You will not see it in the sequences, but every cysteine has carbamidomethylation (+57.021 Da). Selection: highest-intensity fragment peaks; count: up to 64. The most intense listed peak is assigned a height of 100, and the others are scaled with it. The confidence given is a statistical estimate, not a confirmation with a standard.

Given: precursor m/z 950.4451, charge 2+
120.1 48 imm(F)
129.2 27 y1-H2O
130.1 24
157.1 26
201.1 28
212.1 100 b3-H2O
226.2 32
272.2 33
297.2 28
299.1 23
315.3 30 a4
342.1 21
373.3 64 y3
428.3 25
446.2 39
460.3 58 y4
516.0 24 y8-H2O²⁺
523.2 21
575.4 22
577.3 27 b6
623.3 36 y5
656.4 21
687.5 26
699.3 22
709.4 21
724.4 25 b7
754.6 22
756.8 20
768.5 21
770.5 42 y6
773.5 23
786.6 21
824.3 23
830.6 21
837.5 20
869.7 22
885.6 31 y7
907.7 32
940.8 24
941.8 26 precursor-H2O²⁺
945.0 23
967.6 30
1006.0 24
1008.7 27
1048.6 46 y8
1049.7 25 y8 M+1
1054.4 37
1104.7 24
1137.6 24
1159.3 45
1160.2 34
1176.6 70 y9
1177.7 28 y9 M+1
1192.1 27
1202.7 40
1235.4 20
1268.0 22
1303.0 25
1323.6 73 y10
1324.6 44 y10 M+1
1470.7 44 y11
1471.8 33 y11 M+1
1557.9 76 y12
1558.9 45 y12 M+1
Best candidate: GTAISFFQYDFYSPEK - confident
Molecular formula: C91H122N18O27; Precursor mass error: +1.6 ppm; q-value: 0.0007; Source protein: RNA helicase (TGME49_313240, S8EUA0); Location: 733-748; Neutral mass: 1898.876 Da; Order taken from the database: G1-I4, P14-K16

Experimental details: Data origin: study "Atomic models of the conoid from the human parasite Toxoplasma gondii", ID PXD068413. The sample comes from Toxoplasma gondii. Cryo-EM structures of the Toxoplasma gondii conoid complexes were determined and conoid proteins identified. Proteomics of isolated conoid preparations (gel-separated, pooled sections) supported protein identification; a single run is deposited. The peptides result from digestion with trypsin. Acquired on Orbitrap Eclipse. Expect fragment mass errors of up to 0.5 m/z.